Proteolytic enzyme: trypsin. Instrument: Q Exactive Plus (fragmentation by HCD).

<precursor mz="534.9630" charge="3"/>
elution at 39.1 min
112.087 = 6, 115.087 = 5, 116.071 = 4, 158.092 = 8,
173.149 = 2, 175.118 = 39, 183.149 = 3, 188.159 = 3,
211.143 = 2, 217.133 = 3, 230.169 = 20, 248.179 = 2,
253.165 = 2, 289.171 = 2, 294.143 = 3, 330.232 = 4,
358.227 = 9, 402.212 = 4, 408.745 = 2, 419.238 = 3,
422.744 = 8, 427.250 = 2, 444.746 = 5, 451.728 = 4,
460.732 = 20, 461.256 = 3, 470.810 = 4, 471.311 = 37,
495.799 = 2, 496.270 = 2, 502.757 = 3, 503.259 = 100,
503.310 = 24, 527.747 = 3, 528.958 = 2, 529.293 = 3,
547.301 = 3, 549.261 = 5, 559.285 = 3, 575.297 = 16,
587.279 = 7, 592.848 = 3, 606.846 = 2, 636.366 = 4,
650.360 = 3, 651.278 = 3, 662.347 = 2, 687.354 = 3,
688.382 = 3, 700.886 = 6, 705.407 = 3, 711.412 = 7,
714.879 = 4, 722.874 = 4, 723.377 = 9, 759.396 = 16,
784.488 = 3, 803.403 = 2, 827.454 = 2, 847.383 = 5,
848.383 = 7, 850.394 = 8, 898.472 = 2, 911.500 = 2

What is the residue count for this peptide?
13 residues in total.

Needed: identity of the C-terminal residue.
The residue is arginine (R).

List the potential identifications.
[TMT6plex]-SSGNIRPLSASER (almost certain)

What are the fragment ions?
imm(R-NH3) = 112.087, y1-NH3 = 158.092, y1 = 175.118, whole tag = 230.169, b6++ = 422.744, b3 = 461.256, prec-H2O+++ = 528.958, prec-H2O+++ isotope = 529.293, a4 = 547.301, y5 = 549.261, b4 = 575.297, b10++ = 606.846, b11++ = 650.360, y6 = 662.347, b5 = 688.382, b12++ = 714.879, y7 = 759.396, b6-NH3 = 827.454, y8-NH3 = 898.472

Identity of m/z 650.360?
mz=650.360; ion=b11++; description=the first 11 residues (SSGNIRPLSAS), charge 2+

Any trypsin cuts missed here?
The peptide contains none.

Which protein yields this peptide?
PWWP domain-containing DNA repair factor 3A (Pwwp3a, Q6DID5), residues 275 to 287.

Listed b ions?
b3, b4, b5, b6, b10, b11 and b12.